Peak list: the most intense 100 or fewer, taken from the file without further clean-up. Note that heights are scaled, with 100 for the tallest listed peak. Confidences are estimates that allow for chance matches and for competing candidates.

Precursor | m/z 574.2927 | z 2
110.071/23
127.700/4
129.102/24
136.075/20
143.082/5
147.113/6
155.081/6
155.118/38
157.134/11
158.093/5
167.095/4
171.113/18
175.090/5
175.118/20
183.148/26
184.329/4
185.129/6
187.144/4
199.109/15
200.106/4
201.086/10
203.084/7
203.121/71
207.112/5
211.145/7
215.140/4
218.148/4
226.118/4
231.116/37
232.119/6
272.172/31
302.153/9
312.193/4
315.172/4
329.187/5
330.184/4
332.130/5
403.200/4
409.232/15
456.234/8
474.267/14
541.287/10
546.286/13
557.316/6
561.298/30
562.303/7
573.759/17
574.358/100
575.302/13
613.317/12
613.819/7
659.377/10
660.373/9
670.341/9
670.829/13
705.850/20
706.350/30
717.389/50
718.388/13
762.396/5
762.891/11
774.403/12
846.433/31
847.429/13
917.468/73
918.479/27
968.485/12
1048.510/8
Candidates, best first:
  VMAEGVSPTTR 99%
Error: +0.5 ppm
Matched intensity: 43%
Backbone bonds with an ion: 7 of 10
Measured neutral mass: 1146.571 Da
Marked peaks: y1 (175.118) | y4 (474.267) | y5 (561.298) | y7 (717.389) | y8 (846.433) | y9 (917.468) | y10 (1048.510) | b2 (231.116) | b3 (302.153) | y1-NH3 (158.093) | a2 (203.121) | internal-PT-CO (171.113) | internal-MA-CO (175.090) | internal-PT (199.109) | internal-AE (201.086) | internal-MA (203.084) | internal-MAE (332.130) | b2 iso1 (232.119) | y5 iso1 (562.303) | y7 iso1 (718.388) | y9 iso1 (918.479)

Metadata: Proteolysis: trypsin. The measurements used Orbitrap Exploris 480 as the mass spectrometer and HCD for fragmentation.